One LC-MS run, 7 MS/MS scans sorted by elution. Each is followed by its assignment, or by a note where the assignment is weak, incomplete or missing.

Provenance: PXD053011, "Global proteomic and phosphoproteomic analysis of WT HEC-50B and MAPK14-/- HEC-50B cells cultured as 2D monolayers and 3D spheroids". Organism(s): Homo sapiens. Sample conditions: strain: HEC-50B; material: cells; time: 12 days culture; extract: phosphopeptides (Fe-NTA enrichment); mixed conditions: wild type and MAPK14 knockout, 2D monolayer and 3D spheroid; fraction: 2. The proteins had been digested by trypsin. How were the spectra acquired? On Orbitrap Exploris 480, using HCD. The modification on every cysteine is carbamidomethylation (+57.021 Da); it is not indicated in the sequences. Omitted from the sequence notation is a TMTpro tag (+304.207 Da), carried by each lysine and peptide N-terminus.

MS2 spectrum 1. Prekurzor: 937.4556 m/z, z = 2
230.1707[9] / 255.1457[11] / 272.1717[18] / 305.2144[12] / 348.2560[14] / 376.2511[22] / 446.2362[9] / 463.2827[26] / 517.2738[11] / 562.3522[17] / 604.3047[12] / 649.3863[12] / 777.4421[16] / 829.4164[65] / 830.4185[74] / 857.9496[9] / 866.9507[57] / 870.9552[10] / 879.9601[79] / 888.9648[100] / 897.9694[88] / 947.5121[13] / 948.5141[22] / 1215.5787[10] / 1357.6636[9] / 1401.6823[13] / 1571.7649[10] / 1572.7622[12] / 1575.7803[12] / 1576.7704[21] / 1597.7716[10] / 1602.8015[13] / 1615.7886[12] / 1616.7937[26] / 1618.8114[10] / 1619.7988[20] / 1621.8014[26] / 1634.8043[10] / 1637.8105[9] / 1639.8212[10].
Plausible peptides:
* ASVSQTS[Phospho]PQSASSPR | 90%
* ASVSQT[Phospho]SPQSASSPR | 5%
Modifications: phosphorylation on S7
Calculated monoisotopic mass: 1872.8903 Da
Protein: RB1-inducible coiled-coil protein 1 (RB1CC1, Q8TDY2)
Residues whose order the peaks leave open: T6-S7, P8-Q9, P14-R15
Marked peaks under the best match: 272.1717 [y2], 446.2362 [y4], 517.2738 [y5], 604.3047 [y6], 829.4164 [y8], 376.2511 [b1], 463.2827 [b2], 562.3522 [b3], 649.3863 [b4], 777.4421 [b5], 255.1457 [y2-NH3], 947.5121 [b7-H3PO4], 348.2560 [a1], 305.2144 [tag ion]

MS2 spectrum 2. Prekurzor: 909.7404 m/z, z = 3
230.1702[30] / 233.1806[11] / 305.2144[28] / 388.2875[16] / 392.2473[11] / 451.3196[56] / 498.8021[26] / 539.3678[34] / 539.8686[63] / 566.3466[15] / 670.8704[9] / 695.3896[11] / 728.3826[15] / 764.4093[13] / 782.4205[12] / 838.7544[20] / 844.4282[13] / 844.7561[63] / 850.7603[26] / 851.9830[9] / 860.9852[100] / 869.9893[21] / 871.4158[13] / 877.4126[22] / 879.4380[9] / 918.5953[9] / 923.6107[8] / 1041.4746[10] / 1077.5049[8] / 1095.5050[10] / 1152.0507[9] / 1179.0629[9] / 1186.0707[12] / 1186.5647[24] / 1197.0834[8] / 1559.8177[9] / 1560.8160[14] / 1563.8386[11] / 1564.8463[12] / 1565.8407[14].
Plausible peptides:
* SGKNS[Phospho]QEDSEDS[Phospho]EDK | 50%
* SGKNS[Phospho]QEDS[Phospho]EDSEDK | 25%
* SGKNSQEDS[Phospho]EDS[Phospho]EDK | 10%
Protein: Nuclear ubiquitous casein and cyclin-dependent kinase substrate 1 (NUCKS1, Q9H1E3)
Marked peaks under the best match: 451.3196 [y1], 566.3466 [y2], 695.3896 [y3], 392.2473 [b1], 764.4093 [y4-H3PO4], 879.4380 [y5-H3PO4], 1095.5050 [y7-H3PO4], 305.2144 [tag ion]

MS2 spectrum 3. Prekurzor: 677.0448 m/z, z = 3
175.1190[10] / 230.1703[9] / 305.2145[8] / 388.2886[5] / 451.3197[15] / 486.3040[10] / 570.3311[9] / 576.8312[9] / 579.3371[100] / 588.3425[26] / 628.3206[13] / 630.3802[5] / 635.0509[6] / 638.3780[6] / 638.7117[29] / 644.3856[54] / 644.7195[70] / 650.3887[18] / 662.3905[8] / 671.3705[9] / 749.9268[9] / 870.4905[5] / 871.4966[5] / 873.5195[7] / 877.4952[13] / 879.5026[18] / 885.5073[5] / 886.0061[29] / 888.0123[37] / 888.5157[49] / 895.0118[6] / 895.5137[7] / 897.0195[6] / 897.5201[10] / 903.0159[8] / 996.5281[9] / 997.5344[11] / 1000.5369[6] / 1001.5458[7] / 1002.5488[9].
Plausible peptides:
* NSRPRPAS[Phospho]LGTGK | 75%
* NS[Phospho]RPRPASLGTGK | 15%
Protein: Specifically androgen-regulated gene protein (SARG, Q9BW04)
Marked peaks under the best match: 451.3197 [y1], 662.3905 [b3], 897.5201 [b5-H2O], 576.8312 [b8-H3PO4++], 644.3856 [parent-H3PO4+++], 671.3705 [parent-NH3+++], 305.2145 [tag ion], 644.7195 [parent-H3PO4+++ 13C]

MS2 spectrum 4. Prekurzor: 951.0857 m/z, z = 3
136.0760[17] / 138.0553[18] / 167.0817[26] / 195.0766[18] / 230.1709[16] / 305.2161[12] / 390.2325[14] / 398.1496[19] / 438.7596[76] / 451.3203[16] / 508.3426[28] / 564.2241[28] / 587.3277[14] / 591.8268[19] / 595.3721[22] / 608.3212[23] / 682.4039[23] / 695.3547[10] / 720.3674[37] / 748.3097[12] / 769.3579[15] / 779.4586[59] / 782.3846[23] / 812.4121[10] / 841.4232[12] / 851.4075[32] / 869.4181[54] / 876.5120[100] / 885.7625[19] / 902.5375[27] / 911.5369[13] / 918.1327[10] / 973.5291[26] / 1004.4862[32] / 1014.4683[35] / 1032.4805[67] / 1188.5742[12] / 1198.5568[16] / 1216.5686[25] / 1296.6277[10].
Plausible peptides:
* STDSSSYPSPCAS[Phospho]PS[Phospho]PPSSGK | 90%
Modifications: phosphorylation on S13 and phosphorylation on S15
Calculated monoisotopic mass: 2850.2317 Da
Protein: 3'-5' RNA helicase YTHDC2 (YTHDC2, Q9H6S0)
Residues whose order the peaks leave open: S1-D3, P8-S9, P10-S15
Marked peaks: 451.3203 [y1], 508.3426 [y2], 595.3721 [y3], 682.4039 [y4], 779.4586 [y5], 390.2325 [y5++], 876.5120 [y6], 438.7596 [y6++], 608.3212 [b3], 695.3547 [b4], 782.3846 [b5], 869.4181 [b6], 1032.4805 [b7], 1216.5686 [b9], 769.3579 [y12-H3PO4++], 851.4075 [b6-H2O], 1014.4683 [b7-H2O], 1198.5568 [b9-H2O], 841.4232 [a6], 1004.4862 [a7], 1188.5742 [a9], 136.0760 [immonium Y], 305.2161 [tag ion]

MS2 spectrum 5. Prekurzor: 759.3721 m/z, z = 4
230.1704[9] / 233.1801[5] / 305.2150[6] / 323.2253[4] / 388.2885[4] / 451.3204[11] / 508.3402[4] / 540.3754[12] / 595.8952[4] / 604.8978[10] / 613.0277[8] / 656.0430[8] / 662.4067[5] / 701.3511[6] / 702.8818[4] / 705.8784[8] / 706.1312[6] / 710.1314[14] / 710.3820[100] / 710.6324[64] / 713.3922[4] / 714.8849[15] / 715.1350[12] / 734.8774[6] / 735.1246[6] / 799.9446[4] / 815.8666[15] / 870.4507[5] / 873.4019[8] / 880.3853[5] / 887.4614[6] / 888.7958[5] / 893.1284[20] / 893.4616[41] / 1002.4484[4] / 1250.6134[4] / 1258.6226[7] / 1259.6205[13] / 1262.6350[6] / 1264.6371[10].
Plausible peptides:
* GSGGS[Phospho]S[Phospho]GDELREDDEPVKK | 35%
* GS[Phospho]GGS[Phospho]SGDELREDDEPVKK | 25%
* GS[Phospho]GGSS[Phospho]GDELREDDEPVKK | 25%
Protein: Hepatoma-derived growth factor-related protein 2 (HDGFL2, Q7Z4V5)
Marked peaks under the best match: 451.3204 [y1], 540.3754 [y4++], 604.8978 [y5++], 662.4067 [y6++], 613.0277 [y10+++], 656.0430 [y11+++], 713.3922 [y13+++], 595.8952 [y5-H2O++], 734.8774 [parent-H3PO4++++], 305.2150 [tag ion], 735.1246 [parent-H3PO4++++ 13C]

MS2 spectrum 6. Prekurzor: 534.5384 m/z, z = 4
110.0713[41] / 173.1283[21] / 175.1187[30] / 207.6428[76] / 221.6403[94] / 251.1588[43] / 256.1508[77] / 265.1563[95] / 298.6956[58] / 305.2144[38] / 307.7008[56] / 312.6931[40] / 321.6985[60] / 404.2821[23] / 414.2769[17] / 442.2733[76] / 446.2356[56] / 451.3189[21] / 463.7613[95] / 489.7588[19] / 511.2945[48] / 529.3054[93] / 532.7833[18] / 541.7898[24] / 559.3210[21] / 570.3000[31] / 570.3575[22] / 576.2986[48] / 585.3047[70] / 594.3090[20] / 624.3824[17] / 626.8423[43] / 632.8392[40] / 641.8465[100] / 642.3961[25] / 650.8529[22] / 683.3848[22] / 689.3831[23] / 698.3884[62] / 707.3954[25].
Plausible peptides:
* HSLLLSSS[Phospho]PNRIPSSR | 80%
* HSLLLSS[Phospho]SPNRIPSSR | 15%
Marked peaks under the best match: 175.1187 [y1], 446.2356 [y4], 559.3210 [y5], 463.7613 [y8++], 442.2733 [b1], 221.6403 [b1++], 529.3054 [b2], 265.1563 [b2++], 321.6985 [b3++], 698.3884 [y6-NH3], 541.7898 [y10-H3PO4++], 585.3047 [y11-H3PO4++], 641.8465 [y12-H3PO4++], 511.2945 [b2-H2O], 256.1508 [b2-H2O++], 624.3824 [b3-H2O], 312.6931 [b3-H2O++], 414.2769 [a1], 110.0713 [immonium H], 305.2144 [tag ion]

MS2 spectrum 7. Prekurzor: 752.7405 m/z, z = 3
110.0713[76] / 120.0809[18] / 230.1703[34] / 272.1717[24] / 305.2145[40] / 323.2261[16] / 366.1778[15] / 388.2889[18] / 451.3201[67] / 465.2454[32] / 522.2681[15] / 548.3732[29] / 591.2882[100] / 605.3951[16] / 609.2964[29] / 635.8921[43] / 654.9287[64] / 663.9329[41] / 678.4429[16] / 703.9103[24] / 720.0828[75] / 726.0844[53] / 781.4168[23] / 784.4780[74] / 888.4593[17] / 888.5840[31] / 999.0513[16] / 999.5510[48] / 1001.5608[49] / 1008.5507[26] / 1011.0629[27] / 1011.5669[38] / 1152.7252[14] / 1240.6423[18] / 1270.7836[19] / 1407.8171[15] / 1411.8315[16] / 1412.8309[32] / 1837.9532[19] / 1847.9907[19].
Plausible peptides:
* CGS[Phospho]PSLPERPLQVK | 90%
* CGSPS[Phospho]LPERPLQVK | 5%
Modifications: phosphorylation on S3
Calculated monoisotopic mass: 2255.1994 Da
Protein: Probable inactive peptidyl-prolyl cis-trans isomerase-like 6 (PPIL6, Q8IXY8)
Residues whose order the peaks leave open: P4-L6, P7-R9, P10-L11, Q12-V13
Marked peaks under the best match: 451.3201 [y1], 678.4429 [y3], 888.5840 [y5], 1270.7836 [y8], 635.8921 [y8++], 784.4780 [y11++], 465.2454 [b1], 522.2681 [b2], 591.2882 [b3-H3PO4], 888.4593 [b6-H3PO4], 720.0828 [parent-H3PO4+++], 305.2145 [tag ion]